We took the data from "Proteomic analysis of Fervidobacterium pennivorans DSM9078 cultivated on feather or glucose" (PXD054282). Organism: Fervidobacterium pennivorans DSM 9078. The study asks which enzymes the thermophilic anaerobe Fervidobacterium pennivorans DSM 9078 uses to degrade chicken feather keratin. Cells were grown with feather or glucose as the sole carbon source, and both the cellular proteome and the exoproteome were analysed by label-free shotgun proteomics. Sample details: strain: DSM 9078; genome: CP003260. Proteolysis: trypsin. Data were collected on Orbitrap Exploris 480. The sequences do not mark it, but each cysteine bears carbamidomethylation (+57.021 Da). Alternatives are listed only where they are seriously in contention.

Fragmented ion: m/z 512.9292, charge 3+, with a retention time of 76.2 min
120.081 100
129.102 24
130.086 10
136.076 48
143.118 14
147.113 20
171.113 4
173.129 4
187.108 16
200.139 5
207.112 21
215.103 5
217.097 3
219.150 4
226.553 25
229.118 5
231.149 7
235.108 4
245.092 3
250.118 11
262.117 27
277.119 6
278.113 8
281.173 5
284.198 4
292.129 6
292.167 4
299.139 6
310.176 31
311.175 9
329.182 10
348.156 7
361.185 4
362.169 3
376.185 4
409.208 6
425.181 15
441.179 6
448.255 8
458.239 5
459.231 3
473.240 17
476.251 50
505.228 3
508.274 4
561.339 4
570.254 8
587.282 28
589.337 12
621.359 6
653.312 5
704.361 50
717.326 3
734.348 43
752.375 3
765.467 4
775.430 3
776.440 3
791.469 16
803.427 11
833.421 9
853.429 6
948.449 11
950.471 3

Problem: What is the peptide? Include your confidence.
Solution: KAEFIDVFNYYK
Reliability: confident, 99%

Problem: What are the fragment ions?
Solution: 120.08 is immonium F; 129.10 is y1-H2O; 130.09 is y1-NH3; 136.08 is immonium Y; 147.11 is y1; 187.11 is internal DV-CO; 200.14 is b2; 215.10 is internal DV; 229.12 is internal ID; 250.12 is internal NY-CO; 262.12 is internal FN; 277.12 is internal EF; 278.11 is internal NY; 292.17 is y2-H2O; 310.18 is y2; 311.18 is b3-H2O; 329.18 is b3; 348.16 is internal AEF; 361.19 is internal VFN; 362.17 is internal DVF; 376.19 is internal FID; 425.18 is internal FNY; 441.18 is internal NYY; 448.26 is a4; 458.24 is b4-H2O; 473.24 is y3; 476.25 is b4; 505.23 is internal EFID; 561.34 is a5; 570.25 is y4-NH3; 587.28 is y4; 589.34 is b5; 704.36 is b6; 717.33 is y5-NH3; 734.35 is y5; 775.43 is a7; 776.44 is a7 13C; 803.43 is b7; 833.42 is y6; 948.45 is y7

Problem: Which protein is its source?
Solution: pullulanase (Ferpe_1793, H9UEA3), residues 735 to 746.